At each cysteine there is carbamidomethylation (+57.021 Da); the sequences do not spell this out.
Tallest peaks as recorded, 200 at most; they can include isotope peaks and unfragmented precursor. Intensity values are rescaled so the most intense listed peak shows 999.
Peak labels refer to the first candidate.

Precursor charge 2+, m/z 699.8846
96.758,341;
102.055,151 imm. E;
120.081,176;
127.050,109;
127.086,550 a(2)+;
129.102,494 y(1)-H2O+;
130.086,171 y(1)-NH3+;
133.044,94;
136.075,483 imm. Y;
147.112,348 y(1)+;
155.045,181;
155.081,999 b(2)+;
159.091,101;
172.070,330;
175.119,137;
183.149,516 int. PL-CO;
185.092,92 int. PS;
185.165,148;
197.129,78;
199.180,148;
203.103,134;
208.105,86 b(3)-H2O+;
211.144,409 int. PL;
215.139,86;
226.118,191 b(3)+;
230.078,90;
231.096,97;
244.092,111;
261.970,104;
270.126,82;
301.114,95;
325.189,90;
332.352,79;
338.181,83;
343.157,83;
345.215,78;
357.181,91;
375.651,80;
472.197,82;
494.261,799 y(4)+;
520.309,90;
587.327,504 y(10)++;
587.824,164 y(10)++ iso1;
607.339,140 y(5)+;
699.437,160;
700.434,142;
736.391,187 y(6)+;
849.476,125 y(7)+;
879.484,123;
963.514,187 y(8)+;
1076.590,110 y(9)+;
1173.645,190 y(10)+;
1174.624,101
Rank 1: GPAPLNLEIPSYK 0.99
Elemental formula: C65H103N15O19; Theoretical neutral mass: 1397.7555 Da; Bonds covered: 9 of 12; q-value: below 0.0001; Protein: Cytochrome b-c1 complex subunit Rieske, mitochondrial (TRIADDRAFT_24746, B3RVC6); Protein positions: 179-191

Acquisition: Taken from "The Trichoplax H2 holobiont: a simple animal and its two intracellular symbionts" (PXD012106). The origin of the sample is Trichoplax sp. H2. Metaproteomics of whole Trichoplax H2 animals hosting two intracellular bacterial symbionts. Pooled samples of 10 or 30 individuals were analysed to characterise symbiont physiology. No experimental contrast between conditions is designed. Experimental condition: material: whole animals. Protein cleavage by trypsin. Tandem mass spectra were obtained on Q Exactive by means of HCD fragmentation.